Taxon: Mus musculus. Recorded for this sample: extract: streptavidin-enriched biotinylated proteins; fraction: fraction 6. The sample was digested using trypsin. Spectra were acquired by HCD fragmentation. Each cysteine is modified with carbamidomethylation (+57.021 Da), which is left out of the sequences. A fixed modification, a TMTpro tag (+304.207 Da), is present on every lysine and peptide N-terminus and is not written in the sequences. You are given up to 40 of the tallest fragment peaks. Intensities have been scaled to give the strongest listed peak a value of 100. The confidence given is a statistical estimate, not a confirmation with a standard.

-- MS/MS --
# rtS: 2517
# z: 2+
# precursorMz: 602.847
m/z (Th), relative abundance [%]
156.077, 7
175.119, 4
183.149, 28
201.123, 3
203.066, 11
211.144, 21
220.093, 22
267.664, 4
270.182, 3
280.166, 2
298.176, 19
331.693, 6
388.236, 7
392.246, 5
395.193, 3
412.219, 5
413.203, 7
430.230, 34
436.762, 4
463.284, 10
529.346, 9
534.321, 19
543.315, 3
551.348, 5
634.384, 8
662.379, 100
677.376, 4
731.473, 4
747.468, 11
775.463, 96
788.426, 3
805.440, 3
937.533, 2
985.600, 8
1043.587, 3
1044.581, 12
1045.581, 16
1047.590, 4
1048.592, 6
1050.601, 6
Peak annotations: 183.149 internal LP-CO, 201.123 internal LS, 203.066 y2-NH3+, 211.144 internal LP, 220.093 y2+, 280.166 internal PLS-H2O, 298.176 internal PLS, 392.246 b1+, 412.219 y4-H2O+, 413.203 y4-NH3+, 430.230 y4+, 463.284 b2+, 534.321 b3+, 543.315 y5+, 634.384 a4+, 662.379 b4+, 747.468 a5+, 775.463 b5+, 985.600 b7+
Peptide candidates:
- SAAQLPLSN | confident
Mods: only the fixed ones
Chemical formula: C46[13C]7H90N12[15N]2O17
Calculated mass: 1203.6784 Da
Share of listed intensity explained: 78%
Bond coverage: 6 of 8
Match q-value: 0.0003
Protein: Prostaglandin E synthase 2 (Ptges2, Q8BWM0)
Protein's organism: Mus musculus
Precursor neutral mass: 1203.679 Da
Specificity: one end was not made by the enzyme
Order not fixed by the main ion series: P6-L7, S8-N9